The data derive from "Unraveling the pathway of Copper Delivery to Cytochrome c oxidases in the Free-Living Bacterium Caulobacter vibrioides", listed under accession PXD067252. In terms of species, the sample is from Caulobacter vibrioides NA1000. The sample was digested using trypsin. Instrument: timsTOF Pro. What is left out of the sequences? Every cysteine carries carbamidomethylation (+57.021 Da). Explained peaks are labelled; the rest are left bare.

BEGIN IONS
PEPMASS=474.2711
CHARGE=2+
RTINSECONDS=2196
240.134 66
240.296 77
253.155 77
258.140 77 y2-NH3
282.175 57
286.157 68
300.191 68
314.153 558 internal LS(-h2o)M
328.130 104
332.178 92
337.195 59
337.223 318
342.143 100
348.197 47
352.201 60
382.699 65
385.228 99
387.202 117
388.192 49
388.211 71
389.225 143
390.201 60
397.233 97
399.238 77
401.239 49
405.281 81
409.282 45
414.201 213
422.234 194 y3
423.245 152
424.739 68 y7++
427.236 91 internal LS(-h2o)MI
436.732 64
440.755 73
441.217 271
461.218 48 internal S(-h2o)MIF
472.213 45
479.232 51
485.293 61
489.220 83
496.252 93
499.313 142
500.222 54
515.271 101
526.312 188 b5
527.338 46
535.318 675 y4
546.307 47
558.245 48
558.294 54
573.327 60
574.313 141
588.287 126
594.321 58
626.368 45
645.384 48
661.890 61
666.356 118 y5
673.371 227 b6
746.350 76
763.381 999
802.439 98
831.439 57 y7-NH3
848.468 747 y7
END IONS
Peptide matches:
1. VLS(-h2o)MIFQK (probable, 85%)
2. something else (outside chance, 15%)
Explained intensity: 36% | Backbone bonds with an ion: 5 of 7 | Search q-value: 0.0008 | Order taken from the database: L2-S3, Q7-K8